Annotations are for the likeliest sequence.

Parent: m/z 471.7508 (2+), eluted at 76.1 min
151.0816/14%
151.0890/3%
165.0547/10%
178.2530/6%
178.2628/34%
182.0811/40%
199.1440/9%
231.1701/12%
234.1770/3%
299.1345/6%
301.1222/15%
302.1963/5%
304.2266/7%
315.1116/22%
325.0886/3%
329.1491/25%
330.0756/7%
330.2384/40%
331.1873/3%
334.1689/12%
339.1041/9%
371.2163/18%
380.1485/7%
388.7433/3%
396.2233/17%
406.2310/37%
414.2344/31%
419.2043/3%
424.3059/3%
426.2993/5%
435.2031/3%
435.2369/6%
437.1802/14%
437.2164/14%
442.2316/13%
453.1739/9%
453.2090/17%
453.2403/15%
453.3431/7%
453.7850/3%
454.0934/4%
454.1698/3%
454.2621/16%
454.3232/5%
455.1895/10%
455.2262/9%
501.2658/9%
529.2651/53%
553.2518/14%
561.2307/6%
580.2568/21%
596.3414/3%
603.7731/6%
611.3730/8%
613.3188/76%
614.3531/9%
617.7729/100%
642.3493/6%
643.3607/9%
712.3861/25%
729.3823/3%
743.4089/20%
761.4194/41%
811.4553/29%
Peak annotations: y1 = 182.0811, y2 = 329.1491, b5-H2O = 396.2233, b5 = 414.2344, y3 = 442.2316, b6 = 501.2658, y4 = 529.2651, b7-H2O = 596.3414, b7 = 614.3531, y5 = 642.3493, y6 = 729.3823, b8-H2O = 743.4089, b8 = 761.4194
Candidates, best first:
1) AAASLSLFY, probability 95%
Modified residues: none
Cleavages seen: 6 of 8
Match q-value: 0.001
Likely also present: SESPIVVVL [z=2] - y2 = 231.1701, y3 = 330.2384, b6 = 613.3188, b7 = 712.3861, b8 = 811.4553

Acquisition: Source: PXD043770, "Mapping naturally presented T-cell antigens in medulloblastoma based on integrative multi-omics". This sample is of Homo sapiens origin. The sample: material: brain tumor tissue; clinical group: medulloblastoma; extract: HLA class I immunoprecipitation (W6/32). Measurement was carried out with no protease digestion. Note that the data were acquired on Orbitrap Fusion Lumos with CID fragmentation.